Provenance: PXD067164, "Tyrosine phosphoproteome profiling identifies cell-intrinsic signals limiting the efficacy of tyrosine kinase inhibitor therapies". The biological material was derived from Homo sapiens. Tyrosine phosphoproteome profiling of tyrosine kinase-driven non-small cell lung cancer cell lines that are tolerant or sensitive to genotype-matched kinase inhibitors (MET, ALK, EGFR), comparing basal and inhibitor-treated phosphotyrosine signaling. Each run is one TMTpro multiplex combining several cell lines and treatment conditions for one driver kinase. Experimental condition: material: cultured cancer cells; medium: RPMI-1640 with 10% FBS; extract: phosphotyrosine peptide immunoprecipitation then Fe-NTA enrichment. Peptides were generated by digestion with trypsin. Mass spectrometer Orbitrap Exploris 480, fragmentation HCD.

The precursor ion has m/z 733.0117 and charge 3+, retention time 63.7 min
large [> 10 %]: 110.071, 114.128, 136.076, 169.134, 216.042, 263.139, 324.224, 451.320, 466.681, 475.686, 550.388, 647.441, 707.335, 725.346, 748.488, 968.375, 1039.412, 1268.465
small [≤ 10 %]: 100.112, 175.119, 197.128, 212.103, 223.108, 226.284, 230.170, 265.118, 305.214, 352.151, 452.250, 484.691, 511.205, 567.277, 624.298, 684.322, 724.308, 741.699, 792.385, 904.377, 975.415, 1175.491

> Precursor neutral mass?
The calculation (m/z − 1.00728) × 3 returns 2196.013 Da.

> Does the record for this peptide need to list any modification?
Reportable modification: yes; a TMTpro tag on the N-terminus, oxidation on M1, phosphorylation on Y5, carbamidomethylation on C7 and a TMTpro tag on K13.

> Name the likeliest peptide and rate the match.
[TMTpro]-M[Oxidation]DGTY[Phospho]AC[Carbamidomethyl]SYTPVK[TMTpro]
Probability correct: 99%

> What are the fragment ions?
647.441 = y3, 451.320 = y1, 216.042 = imm. Y(ph), 324.224 = y3(2+), 136.076 = imm. Y, 707.335 = b4-18, 725.346 = b4, 968.375 = b5, 748.488 = y4, 1039.412 = b6, 550.388 = y2, 169.134 = internal PV-28, 1268.465 = b8-18, 624.298 = b3, 567.277 = b2, 452.250 = b1, 975.415 = b6-64, 352.151 = internal SYT, 904.377 = b5-64, 305.214 = cleaved tag, 197.128 = internal PV, 265.118 = internal YT

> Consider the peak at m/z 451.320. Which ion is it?
The ion y1 gives the peak at m/z 451.320; it corresponds to the last residue (K), charge 1+.

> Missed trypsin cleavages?
The peptide contains none.